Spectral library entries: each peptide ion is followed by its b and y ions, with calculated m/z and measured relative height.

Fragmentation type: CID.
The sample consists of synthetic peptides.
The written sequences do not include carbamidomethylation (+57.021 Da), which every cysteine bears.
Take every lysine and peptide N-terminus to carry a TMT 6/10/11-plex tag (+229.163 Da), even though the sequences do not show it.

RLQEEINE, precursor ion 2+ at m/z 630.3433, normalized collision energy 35
262.103 50 y(2)
375.187 10 y(3)
378.732 110 b(4)^2
386.271 40 b(1)
443.253 440 b(5)^2
499.355 190 b(2)
556.817 999 b(7)^2
756.457 40 b(4)
885.499 120 b(5)
998.583 140 b(6)
1112.626 20 b(7)

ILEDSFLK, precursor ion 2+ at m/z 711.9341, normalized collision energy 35
343.254 380 b(1)
376.276 330 y(1)
456.338 250 b(2)
489.360 190 y(2)
585.381 330 b(3)
636.428 130 y(3)
700.408 999 b(4)
723.460 899 y(4)
787.440 110 b(5)
838.487 350 y(5)
934.508 150 b(6)
967.530 260 y(6)
1047.592 220 b(7)
1080.614 589 y(7)

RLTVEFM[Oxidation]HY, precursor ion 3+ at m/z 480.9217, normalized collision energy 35
182.081 111 y(1)
319.140 111 y(2)
371.647 55 y(5)^2
414.761 166 b(5)^2
421.181 999 y(6)^2
466.175 444 y(3)
488.295 111 b(6)^2
561.813 777 b(7)^2
630.342 943 b(8)^2